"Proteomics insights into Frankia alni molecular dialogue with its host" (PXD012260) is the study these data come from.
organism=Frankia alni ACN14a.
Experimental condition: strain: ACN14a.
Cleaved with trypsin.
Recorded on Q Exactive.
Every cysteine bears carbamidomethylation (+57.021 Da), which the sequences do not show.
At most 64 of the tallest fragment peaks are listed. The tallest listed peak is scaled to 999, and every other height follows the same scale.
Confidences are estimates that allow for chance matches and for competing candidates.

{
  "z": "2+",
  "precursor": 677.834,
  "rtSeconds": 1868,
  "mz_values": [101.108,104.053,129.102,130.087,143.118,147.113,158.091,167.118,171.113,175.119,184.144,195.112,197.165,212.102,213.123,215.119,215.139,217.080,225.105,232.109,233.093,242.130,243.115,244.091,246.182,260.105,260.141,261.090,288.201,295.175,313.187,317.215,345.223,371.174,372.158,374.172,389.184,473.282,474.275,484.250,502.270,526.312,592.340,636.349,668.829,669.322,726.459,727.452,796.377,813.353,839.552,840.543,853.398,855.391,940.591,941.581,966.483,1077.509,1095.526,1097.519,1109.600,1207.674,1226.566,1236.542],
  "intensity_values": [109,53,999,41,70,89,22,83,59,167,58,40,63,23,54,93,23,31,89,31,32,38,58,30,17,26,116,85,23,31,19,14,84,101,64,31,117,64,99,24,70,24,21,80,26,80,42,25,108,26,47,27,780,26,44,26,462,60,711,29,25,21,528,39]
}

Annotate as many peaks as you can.
- y1, 175.119
- y2, 288.201
- y3, 345.223
- y4, 473.282
- y5, 636.349
- y6, 796.377
- y7, 853.398
- y8, 966.483
- y9, 1095.526
- y10, 1226.566
- b2, 260.141
- b3, 389.184
- b4, 502.270
- y1-17, 158.091
- y9-18, 1077.509
- b2-18, 242.130
- b2-17, 243.115
- b3-18, 371.174
- b3-17, 372.158
- a1, 101.108
- a4, 474.275
- parent-18^2, 668.829
- parent-17^2, 669.322
- int. IG-28, 143.118
- int. IG, 171.113
- int. ME, 261.090
- int. MEI, 374.172
- immonium M, 104.053

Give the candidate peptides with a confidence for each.
KMEIGCYQGLR
Estimated confidence: 0.99
Other contenders: none in contention

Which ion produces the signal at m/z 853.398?
The identity of the m/z 853.398 peak is y7: the last 7 residues (GCYQGLR), charge 1+.

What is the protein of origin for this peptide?
Small ribosomal subunit protein uS13 (rpsM, Q0RRP6), residues 81 to 91.

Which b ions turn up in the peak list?
b2, b3 and b4.

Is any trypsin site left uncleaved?
1 altogether: after K1.